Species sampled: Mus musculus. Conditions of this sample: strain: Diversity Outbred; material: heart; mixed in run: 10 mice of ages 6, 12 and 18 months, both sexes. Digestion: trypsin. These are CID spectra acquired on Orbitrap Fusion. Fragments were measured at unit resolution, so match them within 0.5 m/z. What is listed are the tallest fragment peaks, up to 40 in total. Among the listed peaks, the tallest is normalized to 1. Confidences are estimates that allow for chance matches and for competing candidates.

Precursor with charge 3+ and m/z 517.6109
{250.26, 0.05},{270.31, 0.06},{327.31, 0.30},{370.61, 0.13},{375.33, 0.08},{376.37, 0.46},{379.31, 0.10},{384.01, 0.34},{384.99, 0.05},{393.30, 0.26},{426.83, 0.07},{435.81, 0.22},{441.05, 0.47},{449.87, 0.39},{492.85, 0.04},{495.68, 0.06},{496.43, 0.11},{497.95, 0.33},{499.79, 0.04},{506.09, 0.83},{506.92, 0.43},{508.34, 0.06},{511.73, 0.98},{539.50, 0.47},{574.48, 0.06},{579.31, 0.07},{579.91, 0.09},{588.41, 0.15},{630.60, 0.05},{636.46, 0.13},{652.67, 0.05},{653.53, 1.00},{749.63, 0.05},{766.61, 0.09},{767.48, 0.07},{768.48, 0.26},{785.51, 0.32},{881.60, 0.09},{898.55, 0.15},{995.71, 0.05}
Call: QYEHNIINYK[TMT6plex]
Conf.: very strong, 99%
Mods: a TMT 6/10/11-plex tag on K10
Elemental formula: C68[13C]4H108N17[15N]O20
Monoisotopic mass: 1549.8092 Da
Intensity explained: 61%
Backbone bonds with an ion: 5 of 9
Protein: Alpha-actinin-2 (Actn2, Q9JI91)
Location: 680-689
Protein's organism: Mus musculus
Precursor neutral mass: 1549.811 Da
Order not shown by the fragments: Q1-Y2, E3-I6
What each peak is: {"y3": 653.53, "p-H2O+++": 511.73, "y2": 539.50, "y1": 376.37, "b7++": 449.87, "y4++": 384.01, "b6": 785.51, "y3++": 327.31, "b6-NH3": 768.48, "a3 or b6++": 393.30, "b9++": 588.41, "b7": 898.55, "y3-NH3": 636.46, "y4": 766.61, "b9-H2O++": 579.31, "y2++": 270.31, "y4-NH3": 749.63, "y8++": 630.60}